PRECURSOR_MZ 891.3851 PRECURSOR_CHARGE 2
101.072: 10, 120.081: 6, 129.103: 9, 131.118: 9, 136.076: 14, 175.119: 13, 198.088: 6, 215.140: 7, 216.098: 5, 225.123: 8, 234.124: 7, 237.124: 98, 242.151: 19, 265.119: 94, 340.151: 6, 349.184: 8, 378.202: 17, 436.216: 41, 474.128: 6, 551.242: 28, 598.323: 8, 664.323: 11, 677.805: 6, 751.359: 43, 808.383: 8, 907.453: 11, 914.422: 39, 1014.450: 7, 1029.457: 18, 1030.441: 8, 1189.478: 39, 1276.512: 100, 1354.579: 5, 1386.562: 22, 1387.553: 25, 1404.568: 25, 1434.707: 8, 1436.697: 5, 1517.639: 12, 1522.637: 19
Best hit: TYLQSC[Carbamidomethyl]DYSIDSSSR (99%)
Elemental formula: C73H112N20O30S | Calculated mass: 1780.7574 Da | Error: -1.0 ppm | Backbone bonds with an ion: 12 of 14 | From protein: Phospholipase A1, putative (TB927.1.4830, Q4GY96) | Residues: 11-25 | Residues whose order the peaks leave open: T1-Y2
Fragment assignments:
m/z 101.072: imm. Q
m/z 136.076: imm. Y
m/z 175.119: y1
m/z 198.088: internal-QS-H2O
m/z 216.098: internal-QS
m/z 237.124: a2
m/z 242.151: internal-LQ
m/z 265.119: b2
m/z 349.184: y3
m/z 378.202: b3
m/z 436.216: y4
m/z 551.242: y5
m/z 664.323: y6
m/z 751.359: y7
m/z 914.422: y8
m/z 1029.457: y9
m/z 1189.478: y10
m/z 1276.512: y11
m/z 1386.562: y12-H2O
m/z 1387.553: y12-NH3
m/z 1404.568: y12

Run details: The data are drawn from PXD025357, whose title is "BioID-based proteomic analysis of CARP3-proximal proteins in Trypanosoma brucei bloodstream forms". Source species: Trypanosoma brucei. Conditions of this sample: material: cells; time: bloodstream form. Enzyme used for proteolysis: trypsin. Mass spectrometer used: Q Exactive. Peaks come from MaxQuant's processed lists, in which most multiply charged fragments are given as 1+.